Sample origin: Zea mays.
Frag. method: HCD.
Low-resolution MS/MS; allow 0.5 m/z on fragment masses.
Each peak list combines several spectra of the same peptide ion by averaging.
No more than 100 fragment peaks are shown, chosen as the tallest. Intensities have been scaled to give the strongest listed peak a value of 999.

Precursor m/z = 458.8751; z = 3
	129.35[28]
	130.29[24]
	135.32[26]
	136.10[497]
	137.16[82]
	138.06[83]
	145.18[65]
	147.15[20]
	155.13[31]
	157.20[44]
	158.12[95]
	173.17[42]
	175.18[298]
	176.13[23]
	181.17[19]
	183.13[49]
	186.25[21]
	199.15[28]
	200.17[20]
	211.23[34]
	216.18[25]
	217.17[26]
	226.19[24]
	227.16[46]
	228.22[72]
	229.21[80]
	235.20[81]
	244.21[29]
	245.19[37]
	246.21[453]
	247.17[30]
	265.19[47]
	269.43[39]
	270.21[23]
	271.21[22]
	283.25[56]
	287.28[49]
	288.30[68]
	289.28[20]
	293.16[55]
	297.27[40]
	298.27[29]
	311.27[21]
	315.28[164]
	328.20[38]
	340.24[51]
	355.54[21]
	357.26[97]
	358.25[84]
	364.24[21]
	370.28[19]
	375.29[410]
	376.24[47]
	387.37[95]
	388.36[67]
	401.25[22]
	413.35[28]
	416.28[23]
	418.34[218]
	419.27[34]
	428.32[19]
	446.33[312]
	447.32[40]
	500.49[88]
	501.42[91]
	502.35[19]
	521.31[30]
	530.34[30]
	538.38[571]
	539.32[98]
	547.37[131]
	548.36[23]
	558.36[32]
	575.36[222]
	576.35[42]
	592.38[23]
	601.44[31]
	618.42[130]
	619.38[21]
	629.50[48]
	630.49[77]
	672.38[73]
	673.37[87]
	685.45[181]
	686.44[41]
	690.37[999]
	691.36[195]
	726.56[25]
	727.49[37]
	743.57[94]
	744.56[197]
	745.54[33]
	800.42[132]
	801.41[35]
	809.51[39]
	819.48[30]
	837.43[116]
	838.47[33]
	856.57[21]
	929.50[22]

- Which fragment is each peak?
  175.18 y1 +R, 246.21 y2 +A, 375.29 y3 +E, 538.38 y4 +Y, 685.45 y5 +F, 800.42 y6 +D, 929.50 y7 +E, 315.28 b3 +RAS, 446.33 b4 +M, 575.36 b5 +E, 690.37 b6 +D, 837.43 b7 +F, 157.20 y1-18, 229.21 y2-17, 357.26 y3-18, 211.23 b2-17, 297.27 b3-18, 428.32 b4-18, 673.37 b6-17, 287.28 a3, 418.34 a4, 158.12 b3^2+ or y1-17, 136.10 Y immonium, 376.24 y3 isotope, 447.32 b4 isotope, 539.32 y4 isotope, 576.35 b5 isotope, 686.44 y5 isotope, 691.36 b6 isotope, 801.41 y6 isotope, 838.47 b7 isotope

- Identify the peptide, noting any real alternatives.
  1. RASMEDFYEAR - 99%

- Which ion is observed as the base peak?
  The signal at m/z 690.37 is annotated b6: the first 6 residues (RASMED), charge 1+.